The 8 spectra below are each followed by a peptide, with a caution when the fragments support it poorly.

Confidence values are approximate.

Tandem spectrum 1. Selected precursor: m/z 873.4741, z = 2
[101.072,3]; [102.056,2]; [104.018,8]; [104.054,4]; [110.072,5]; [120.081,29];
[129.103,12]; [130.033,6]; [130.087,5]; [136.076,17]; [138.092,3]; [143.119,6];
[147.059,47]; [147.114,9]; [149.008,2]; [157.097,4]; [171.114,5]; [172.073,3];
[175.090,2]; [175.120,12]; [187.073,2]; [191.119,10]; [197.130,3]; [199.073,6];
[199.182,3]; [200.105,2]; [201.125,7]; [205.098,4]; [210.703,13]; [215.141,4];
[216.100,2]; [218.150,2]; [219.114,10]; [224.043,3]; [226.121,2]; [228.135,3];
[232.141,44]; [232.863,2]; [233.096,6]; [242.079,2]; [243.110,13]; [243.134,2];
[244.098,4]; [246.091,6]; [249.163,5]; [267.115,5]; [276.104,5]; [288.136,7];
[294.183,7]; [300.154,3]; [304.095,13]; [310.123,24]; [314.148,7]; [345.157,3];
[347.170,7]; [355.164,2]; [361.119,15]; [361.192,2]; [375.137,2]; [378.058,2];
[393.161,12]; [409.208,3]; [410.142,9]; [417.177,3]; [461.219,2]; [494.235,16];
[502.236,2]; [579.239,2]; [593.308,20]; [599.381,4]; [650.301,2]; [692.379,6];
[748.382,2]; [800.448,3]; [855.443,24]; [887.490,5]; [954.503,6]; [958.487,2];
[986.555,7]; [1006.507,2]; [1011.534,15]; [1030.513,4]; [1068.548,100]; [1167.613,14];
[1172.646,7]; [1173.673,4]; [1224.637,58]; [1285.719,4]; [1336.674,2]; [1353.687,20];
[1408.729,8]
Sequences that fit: not identified

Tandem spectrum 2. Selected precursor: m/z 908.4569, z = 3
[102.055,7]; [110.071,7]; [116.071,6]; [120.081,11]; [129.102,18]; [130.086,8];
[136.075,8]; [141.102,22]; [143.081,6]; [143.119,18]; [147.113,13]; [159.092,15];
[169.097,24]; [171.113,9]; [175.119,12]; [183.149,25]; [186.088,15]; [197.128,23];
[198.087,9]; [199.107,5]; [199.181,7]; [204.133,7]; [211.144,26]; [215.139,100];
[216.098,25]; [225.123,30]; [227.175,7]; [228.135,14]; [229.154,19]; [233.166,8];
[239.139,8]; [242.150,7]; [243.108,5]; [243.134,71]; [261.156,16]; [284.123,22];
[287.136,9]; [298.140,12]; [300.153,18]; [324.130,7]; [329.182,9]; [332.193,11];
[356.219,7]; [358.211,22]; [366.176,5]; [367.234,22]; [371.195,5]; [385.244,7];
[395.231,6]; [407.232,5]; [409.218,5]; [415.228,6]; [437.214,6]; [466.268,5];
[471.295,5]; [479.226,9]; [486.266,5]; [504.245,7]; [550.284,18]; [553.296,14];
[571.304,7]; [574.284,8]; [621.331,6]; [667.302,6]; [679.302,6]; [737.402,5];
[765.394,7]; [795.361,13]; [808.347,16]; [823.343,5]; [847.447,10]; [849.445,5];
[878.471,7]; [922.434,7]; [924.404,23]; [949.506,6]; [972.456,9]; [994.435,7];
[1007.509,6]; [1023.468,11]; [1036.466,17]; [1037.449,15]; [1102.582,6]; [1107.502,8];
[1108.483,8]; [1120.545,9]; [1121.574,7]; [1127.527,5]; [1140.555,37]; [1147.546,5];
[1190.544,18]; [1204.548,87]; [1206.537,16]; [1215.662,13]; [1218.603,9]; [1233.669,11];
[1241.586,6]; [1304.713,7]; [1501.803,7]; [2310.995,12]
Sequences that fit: no confident match

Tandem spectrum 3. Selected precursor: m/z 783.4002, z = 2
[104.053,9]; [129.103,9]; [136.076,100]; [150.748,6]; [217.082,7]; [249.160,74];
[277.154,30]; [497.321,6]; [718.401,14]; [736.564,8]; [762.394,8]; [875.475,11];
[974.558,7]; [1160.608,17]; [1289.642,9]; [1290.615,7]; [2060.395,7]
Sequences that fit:
#1 YLEGEE(+14.02)ITIDELK, less likely, 30%
#2 YLEGE(+14.02)EITIDELK, less likely, 5%
Peaks accounted for for the first candidate:
129.103: y1-H2O
136.076: imm. Y
249.160: a2
277.154: b2
718.401: y6
974.558: y8
1160.608: y10
1289.642: y11

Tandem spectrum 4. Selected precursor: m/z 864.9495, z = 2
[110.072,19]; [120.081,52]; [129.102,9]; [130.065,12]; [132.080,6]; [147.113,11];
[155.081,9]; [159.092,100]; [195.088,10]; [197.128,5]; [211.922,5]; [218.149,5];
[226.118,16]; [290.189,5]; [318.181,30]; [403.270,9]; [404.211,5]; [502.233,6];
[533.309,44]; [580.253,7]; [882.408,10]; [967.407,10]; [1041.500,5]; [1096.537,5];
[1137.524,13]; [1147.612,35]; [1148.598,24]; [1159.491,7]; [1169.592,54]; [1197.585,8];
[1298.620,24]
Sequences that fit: unidentified

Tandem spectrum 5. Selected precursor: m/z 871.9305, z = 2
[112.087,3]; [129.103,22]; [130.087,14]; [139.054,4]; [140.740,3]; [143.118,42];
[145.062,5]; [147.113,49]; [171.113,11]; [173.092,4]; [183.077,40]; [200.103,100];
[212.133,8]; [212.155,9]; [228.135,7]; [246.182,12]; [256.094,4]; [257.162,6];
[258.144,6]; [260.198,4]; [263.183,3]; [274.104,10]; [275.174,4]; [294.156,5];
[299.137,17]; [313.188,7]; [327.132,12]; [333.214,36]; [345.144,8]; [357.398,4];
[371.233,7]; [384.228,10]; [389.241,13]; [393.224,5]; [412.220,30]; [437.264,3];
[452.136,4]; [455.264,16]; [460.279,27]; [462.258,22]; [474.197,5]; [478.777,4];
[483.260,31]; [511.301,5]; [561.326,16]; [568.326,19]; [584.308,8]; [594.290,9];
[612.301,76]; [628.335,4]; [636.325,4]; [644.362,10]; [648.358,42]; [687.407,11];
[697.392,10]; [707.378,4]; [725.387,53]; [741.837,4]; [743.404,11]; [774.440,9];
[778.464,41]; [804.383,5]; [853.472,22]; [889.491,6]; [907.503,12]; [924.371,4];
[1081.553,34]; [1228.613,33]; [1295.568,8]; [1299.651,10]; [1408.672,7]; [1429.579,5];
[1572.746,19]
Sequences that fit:
#1 AVN[+0.9840]GTAFC[+71.0371]EPIGHVQK, highly likely, 90%
Organism: Bacillus subtilis
Peaks accounted for:
129.103: y1-H2O
130.087: y1-NH3
143.118: a2
147.113: y1
171.113: b2
256.094: int(N[+0.9840]GT-H2O)
257.162: y2-H2O
258.144: a3
274.104: int(N[+0.9840]GT)
275.174: y2
294.156: int(GHV)
345.144: int(N[+0.9840]GTA)
511.301: y4
568.326: y5
778.464: y7
889.491: y8-H2O
907.503: y8
1081.553: y9
1228.613: y10
1299.651: y11
1572.746: y14

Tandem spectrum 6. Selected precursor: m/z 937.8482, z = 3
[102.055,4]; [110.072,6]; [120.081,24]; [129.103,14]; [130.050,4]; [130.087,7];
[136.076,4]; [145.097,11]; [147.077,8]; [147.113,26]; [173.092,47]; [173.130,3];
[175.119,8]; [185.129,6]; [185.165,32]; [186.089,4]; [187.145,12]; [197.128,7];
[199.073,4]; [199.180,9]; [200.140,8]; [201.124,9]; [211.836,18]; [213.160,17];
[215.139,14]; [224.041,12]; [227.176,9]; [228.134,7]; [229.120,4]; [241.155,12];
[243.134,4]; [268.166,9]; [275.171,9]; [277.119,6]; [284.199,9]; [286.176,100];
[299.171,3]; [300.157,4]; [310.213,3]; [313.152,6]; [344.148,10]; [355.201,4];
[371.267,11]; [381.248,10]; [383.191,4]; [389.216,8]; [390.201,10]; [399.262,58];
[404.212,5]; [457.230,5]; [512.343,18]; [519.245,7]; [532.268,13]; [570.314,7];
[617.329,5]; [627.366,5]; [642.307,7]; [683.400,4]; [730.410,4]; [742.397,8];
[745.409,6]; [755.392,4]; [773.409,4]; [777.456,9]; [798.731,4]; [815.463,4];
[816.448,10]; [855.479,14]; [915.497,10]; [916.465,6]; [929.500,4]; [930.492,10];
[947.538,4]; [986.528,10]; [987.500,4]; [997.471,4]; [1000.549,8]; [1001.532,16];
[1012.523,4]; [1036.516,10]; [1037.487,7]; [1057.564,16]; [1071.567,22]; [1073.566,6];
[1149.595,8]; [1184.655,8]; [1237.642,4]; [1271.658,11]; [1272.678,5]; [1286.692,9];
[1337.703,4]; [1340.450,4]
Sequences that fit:
#1 TAILIDDIIDTAGTITLAANALVE(+14.02)NGAK, more likely than not, 75%
Peaks accounted for:
129.103: y1-H2O
130.087: y1-NH3
145.097: a2
147.113: y1
173.092: b2
185.129: int(AI)
185.165: int(LV-CO)
186.089: int(AN)
187.145: int(TI-CO)
197.128: int(TI-H2O)
199.180: int(IL-CO)
200.140: y2-H2O
201.124: y2-NH3
213.160: int(LV)
215.139: int(TI)
227.176: int(IL)
229.120: int(ID)
243.134: int(VE(+14.02))
268.166: b3-H2O
275.171: y3
284.199: int(ALV)
286.176: b3
299.171: int(NAL)
344.148: int(IDD)
371.267: a4
381.248: b4-H2O
389.216: y4
399.262: b4
457.230: int(LIDD)
512.343: b5
532.268: y5
627.366: b6
742.397: b7
815.463: y8
855.479: b8
929.500: y9
1000.549: y10
1071.567: y11
1184.655: b11

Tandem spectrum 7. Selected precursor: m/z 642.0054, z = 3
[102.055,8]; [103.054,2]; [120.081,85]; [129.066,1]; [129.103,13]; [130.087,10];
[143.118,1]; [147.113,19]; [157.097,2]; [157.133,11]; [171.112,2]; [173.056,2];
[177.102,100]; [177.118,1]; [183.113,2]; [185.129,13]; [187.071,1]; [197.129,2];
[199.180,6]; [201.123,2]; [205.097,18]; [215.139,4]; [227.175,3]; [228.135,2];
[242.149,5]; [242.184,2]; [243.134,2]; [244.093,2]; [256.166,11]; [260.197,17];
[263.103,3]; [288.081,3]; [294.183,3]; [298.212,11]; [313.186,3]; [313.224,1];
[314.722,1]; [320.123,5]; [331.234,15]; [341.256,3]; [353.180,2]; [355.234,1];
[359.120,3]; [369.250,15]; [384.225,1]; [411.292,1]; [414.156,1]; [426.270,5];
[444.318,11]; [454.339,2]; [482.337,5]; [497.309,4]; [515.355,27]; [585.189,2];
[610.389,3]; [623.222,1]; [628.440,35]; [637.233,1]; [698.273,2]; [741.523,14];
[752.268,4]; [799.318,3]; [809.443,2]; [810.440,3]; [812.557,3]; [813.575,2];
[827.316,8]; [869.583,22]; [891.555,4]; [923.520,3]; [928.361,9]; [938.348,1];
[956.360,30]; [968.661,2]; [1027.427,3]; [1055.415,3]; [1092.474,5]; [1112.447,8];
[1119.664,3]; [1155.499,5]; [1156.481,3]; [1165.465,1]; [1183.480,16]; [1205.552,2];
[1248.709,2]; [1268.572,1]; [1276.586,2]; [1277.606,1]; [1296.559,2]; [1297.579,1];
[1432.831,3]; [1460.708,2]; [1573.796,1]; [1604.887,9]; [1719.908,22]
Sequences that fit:
#1 GFDGDALEEVGAIIALALK with a sodium ion in place of a proton (+21.982 Da) (unlocalised), highly likely, 90%
Organism: Bacillus subtilis
Peaks accounted for:
102.055: imm. E
120.081: imm. F
129.066: int(GA)
129.103: y1-H2O
130.087: y1-NH3
147.113: y1
157.097: int(VG)
157.133: int(AL-CO)
173.056: int(DG)
177.102: a2
185.129: int(AL)
199.180: int(II-CO)
205.097: b2
215.139: int(LE-CO)
227.175: int(II)
228.135: int(VGA)
242.149: int(GAI)
242.184: y2-H2O
243.134: int(LE)
256.166: int(ALA)
260.197: y2
263.103: int(FD)
298.212: int(AII)
313.224: y3-H2O
314.722: y6 2+
320.123: b3
331.234: y3
355.234: int(GAII)
369.250: int(AIIA)
444.318: y4
515.355: y5
585.189: b6
628.440: y6
698.273: b7
741.523: y7
799.318: a8
812.557: y8
827.316: b8
869.583: y9
928.361: a9
938.348: b9-H2O
956.360: b9
968.661: y10
1027.427: a10
1055.415: b10
1112.447: b11
1155.499: a12
1165.465: b12-H2O
1183.480: b12
1268.572: a13
1296.559: b13
1604.887: y16
1719.908: y17

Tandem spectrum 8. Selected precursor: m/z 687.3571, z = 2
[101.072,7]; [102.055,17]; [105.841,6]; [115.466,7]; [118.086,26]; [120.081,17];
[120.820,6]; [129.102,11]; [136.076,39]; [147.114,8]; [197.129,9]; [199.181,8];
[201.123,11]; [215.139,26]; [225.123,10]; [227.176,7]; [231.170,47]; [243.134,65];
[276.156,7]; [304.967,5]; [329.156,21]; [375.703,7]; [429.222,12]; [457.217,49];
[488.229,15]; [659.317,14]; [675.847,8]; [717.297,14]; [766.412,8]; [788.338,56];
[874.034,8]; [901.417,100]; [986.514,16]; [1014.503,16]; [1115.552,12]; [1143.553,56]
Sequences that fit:
#1 RGDGAPM(+31.99)AIIELV, highly likely, 85%
Modifications: dioxidation on M7; Share of listed intensity explained: 74%; Organism: Bacillus subtilis
Peaks accounted for:
102.055: imm. E
118.086: y1
199.181: int(II-CO)
215.139: int(IE-CO)
225.123: int(IE-H2O)
227.176: int(II)
231.170: y2
243.134: int(IE)
329.156: b3
429.222: a5
457.217: b5
717.297: b7
788.338: b8
901.417: b9
986.514: a10
1014.503: b10
1115.552: a11
1143.553: b11

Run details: Organism(s): Bacillus subtilis subsp. subtilis str. 168. Digestion of the proteins employed trypsin. The peptides were measured on Q Exactive.